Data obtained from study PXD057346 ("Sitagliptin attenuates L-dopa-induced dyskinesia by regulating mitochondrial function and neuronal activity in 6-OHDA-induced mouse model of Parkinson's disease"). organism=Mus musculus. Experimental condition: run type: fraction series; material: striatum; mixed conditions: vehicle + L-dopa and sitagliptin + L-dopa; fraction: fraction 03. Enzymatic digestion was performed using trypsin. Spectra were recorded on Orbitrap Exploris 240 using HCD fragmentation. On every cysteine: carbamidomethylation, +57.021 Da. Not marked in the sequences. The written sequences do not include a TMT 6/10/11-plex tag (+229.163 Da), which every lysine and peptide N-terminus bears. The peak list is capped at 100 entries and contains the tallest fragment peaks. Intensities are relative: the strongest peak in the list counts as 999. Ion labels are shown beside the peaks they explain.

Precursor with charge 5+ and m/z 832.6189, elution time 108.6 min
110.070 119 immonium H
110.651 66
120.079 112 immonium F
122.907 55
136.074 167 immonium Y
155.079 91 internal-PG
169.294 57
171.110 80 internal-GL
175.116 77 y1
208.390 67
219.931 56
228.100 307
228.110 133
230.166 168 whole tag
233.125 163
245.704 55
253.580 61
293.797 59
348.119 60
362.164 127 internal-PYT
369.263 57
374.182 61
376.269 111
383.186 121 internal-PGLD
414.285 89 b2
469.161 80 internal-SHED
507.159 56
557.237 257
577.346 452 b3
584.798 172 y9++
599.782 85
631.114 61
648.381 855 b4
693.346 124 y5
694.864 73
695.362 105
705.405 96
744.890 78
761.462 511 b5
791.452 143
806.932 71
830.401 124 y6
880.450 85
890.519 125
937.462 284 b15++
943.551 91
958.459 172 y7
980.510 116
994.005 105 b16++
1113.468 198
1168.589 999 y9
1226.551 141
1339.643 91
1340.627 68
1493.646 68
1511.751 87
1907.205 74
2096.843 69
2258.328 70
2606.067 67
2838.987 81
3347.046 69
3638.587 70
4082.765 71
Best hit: ALYAIPGLDYVSHEDILPYTSTDQVPIQHELFER, 0.90
Modified residues: only the fixed ones
Elemental formula: C188[13C]4H289N44[15N]O58
Monoisotopic mass: 4158.1153 Da
Error: -13.7 ppm
Matched intensity: 55%
Precursor neutral mass: 4158.058 Da
Residues the ladder does not order: A1-L2, P6-D15, L17-V25, P26-I27, E30-E33